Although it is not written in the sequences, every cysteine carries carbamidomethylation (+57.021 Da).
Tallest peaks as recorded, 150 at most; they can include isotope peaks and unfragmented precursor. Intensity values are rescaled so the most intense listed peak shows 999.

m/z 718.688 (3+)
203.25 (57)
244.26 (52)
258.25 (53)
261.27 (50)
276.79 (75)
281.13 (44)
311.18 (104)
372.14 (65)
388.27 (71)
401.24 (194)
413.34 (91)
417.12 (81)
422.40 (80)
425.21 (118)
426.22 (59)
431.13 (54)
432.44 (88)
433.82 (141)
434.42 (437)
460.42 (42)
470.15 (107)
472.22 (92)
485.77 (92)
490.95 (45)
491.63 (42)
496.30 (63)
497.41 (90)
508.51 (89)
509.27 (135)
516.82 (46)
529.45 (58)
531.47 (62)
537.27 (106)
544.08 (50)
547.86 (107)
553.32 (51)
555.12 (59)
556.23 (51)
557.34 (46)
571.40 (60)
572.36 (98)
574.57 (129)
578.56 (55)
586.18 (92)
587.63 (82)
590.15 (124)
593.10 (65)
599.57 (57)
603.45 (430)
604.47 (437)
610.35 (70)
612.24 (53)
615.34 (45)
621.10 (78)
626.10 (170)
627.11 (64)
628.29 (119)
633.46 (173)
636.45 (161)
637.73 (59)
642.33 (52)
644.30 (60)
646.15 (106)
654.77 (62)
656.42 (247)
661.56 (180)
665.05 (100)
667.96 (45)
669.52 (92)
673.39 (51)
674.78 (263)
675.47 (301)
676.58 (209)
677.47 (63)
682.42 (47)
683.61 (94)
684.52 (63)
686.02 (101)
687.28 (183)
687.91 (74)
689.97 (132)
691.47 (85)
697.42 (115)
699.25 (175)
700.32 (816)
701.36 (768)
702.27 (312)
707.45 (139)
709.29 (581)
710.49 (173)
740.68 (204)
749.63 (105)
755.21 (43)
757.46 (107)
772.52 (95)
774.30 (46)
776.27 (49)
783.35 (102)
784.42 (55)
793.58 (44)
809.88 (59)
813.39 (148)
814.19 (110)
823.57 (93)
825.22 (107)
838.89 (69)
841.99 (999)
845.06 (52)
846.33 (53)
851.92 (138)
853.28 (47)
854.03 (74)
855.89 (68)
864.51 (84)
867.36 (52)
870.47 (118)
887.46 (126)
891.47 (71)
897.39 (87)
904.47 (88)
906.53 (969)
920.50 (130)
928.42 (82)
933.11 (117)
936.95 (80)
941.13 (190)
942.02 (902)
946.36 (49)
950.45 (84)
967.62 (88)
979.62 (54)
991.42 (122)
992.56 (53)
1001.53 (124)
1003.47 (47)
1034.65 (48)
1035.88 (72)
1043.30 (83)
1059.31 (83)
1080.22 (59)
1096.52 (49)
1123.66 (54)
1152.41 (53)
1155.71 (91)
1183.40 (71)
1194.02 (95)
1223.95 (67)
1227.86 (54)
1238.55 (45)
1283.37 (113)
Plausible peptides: {"GDVAEGDLIEHFSQFGAVEK[Label:13C(6)]": 0.99}
Molecular formula: C89[13C]6H142N24O33 | Monoisotopic mass: 2153.0372 Da | Share of listed intensity explained: 25% | Bonds covered: 15 of 19 | Protein match: Heterogeneous nuclear ribonucleoprotein A0 (Hnrnpa0, Q9CX86) | Residues: 107-126 | Order not fixed by the main ion series: G1-D2, H11-S13, E19-K20
What each peak is: 509.27 (y5); 656.42 (y6); 1155.71 (y10); 813.39 (y14++); 841.99 (y15++); 906.53 (y16++); 942.02 (y17++); 991.42 (y18++); 661.56 (y18+++); 472.22 (b5); 644.30 (b7); 757.46 (b8); 870.47 (b9); 686.02 (b13++); 823.57 (b15++); 851.92 (b16++); 887.46 (b17++); 936.95 (b18++); 1001.53 (b19++ or y9-NH3)

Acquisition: The origin of the sample is Mus musculus. Conditions of this sample: strain: TtT/GF; material: cultured cells; silac mix: vehicle (light) and SB431542 TGFβ receptor I inhibitor (heavy); fraction: fraction 2. The proteins were cleaved with trypsin. Acquisition instrument: LTQ Orbitrap. Fragment masses are of low resolution, good to about 0.5 m/z.